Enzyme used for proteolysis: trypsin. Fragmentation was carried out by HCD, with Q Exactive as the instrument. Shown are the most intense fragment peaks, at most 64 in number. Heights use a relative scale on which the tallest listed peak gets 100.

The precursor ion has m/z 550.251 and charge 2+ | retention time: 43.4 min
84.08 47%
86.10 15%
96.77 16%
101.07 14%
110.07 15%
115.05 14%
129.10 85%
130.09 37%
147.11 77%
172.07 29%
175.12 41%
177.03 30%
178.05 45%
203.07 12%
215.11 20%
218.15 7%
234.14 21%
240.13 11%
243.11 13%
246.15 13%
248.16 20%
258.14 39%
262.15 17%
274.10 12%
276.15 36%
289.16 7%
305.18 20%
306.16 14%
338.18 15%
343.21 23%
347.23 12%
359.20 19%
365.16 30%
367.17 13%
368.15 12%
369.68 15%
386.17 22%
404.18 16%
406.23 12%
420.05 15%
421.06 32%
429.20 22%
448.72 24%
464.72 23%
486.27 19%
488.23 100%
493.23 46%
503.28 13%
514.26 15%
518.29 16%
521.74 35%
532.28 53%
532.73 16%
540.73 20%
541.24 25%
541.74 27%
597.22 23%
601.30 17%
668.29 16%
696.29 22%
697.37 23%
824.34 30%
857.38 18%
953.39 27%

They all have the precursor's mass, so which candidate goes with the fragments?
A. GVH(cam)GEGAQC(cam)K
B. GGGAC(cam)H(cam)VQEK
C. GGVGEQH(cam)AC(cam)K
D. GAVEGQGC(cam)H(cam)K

B, namely GGGAC(cam)H(cam)VQEK. Number of matched b and y ions: 3 for A, 15 for B, 5 for C and 3 for D.

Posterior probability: 0.90
Fragment matches: 147.11 (y1+), 276.15 (y2+), 503.28 (y4+), 857.38 (y6+), 429.20 (y6++), 464.72 (y7++), 493.23 (y8++), 521.74 (y9++), 115.05 (b2+), 172.07 (b3+), 243.11 (b4+), 597.22 (b6+), 696.29 (b7+), 824.34 (b8+), 953.39 (b9+), 129.10 (y1-H2O+), 130.09 (y1-NH3+), 258.14 (y2-H2O+), 215.11 (a4+), 668.29 (a7+), 541.24 (parent-H2O++), 541.74 (parent-NH3++), 84.08 (imm K-NH3), 101.07 (imm Q), 110.07 (imm H)